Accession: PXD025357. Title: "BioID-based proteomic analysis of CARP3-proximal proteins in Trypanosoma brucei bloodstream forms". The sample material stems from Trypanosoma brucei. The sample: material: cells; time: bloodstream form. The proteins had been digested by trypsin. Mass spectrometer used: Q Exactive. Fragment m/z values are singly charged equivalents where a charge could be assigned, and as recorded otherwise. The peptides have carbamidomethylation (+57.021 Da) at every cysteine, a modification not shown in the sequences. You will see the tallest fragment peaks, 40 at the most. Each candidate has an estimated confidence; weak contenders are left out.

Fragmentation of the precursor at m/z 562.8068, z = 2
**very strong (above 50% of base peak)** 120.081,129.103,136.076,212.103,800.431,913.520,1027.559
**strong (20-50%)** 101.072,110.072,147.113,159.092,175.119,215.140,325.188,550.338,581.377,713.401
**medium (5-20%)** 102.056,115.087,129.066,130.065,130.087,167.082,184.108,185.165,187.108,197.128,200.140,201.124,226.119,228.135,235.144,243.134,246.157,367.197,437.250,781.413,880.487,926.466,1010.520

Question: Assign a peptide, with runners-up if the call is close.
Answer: {"PNLSYLVYR": "confident, 99%"}

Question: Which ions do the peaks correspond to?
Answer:
- imm(Y), 136.076
- y1, 175.119
- a2, 184.108
- int(NL-CO), 200.140
- int(LS), 201.124
- b2, 212.103
- int(NL), 228.135
- b3, 325.188
- y3, 437.250
- y4, 550.338
- y5, 713.401
- y6, 800.431
- y7, 913.520
- y8, 1027.559

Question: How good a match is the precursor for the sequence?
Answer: Expected m/z 562.8086; deviation -3.2 ppm.

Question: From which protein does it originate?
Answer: Clathrin heavy chain (Tb10.70.0830, Q38B01), residues 929 to 937.